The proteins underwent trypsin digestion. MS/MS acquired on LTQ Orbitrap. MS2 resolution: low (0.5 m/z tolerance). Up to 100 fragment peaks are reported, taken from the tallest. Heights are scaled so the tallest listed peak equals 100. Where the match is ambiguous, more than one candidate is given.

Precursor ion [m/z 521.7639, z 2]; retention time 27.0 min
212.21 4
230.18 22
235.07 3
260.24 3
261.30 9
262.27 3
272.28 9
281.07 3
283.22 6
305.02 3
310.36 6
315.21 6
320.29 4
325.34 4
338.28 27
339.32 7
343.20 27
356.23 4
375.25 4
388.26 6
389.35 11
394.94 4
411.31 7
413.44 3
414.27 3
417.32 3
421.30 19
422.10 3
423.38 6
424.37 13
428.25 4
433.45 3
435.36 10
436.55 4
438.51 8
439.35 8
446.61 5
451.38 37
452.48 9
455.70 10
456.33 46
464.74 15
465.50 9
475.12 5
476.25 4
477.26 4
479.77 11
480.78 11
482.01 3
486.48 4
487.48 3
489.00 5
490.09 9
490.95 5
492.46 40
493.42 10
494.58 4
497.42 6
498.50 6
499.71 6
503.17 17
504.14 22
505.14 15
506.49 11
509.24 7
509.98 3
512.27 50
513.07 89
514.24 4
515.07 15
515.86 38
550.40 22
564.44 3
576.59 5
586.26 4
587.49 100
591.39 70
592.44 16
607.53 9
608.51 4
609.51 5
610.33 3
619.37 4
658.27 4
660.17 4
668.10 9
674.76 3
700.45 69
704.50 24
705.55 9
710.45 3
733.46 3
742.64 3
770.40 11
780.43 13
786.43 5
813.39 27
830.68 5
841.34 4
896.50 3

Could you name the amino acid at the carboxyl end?
Lysine, K.

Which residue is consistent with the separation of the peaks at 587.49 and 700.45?
Gap: 112.96 | Match: leucine or isoleucine (L/I) | Residue mass: 113.08

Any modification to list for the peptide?
None to report.

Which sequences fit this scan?
DNLIYNYK
Match probability: 99%

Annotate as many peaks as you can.
212.21 b2-H2O; 230.18 b2; 315.21 a3; 343.20 b3; 424.37 y3; 456.33 b4; 513.07 prec-H2O++; 587.49 y4; 619.37 b5; 700.45 y5; 733.46 b6; 813.39 y6; 896.50 b7

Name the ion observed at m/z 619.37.
The peak at m/z 619.37 is the ion b5, which here means the first 5 residues (DNLIY), charge 1+.

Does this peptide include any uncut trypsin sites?
No, none.

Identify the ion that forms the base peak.
Identity of m/z 587.49: y4 - the last 4 residues (YNYK), charge 1+.

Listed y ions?
y3, y4, y5 and y6.